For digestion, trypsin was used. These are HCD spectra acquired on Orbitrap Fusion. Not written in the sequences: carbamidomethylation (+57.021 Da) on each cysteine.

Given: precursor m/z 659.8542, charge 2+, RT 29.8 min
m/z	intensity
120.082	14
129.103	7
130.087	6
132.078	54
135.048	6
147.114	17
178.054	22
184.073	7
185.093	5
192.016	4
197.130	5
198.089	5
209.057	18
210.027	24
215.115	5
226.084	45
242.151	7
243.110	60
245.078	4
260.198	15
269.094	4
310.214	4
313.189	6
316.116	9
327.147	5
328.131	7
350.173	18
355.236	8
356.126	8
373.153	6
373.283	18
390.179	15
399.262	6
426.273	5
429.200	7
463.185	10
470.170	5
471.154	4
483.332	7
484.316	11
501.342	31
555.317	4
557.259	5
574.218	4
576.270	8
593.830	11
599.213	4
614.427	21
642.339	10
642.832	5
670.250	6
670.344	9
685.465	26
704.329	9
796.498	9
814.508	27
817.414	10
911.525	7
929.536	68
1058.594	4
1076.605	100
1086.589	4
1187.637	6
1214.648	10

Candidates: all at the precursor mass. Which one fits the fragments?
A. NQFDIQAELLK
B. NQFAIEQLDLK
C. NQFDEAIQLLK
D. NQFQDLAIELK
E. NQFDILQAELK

Choice C (NQFDEAIQLLK). b and y ions with a match: 8 for A, 6 for B, 11 for C, 6 for D and 7 for E.

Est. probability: 99%
Peak assignments: imm. F 120.08; y1-H2O 129.10; y1-NH3 130.09; y1 147.11; a2 215.12; b2-NH3 226.08; int IQ 242.15; b2 243.11; int DE 245.08; y2 260.20; int AIQ 313.19; int DEA 316.12; int IQL 355.24; b3-NH3 373.15; y3 373.28; b3 390.18; int AIQL 426.27; int DEAI 429.20; int FDEA 463.19; y4-H2O 483.33; y4-NH3 484.32; y4 501.34; y10-H2O^2 593.83; y5 614.43; y6 685.47; y7-H2O 796.50; y7 814.51; y8-H2O 911.53; y8 929.54; y9-H2O 1058.59; y9 1076.61; y10-NH3 1187.64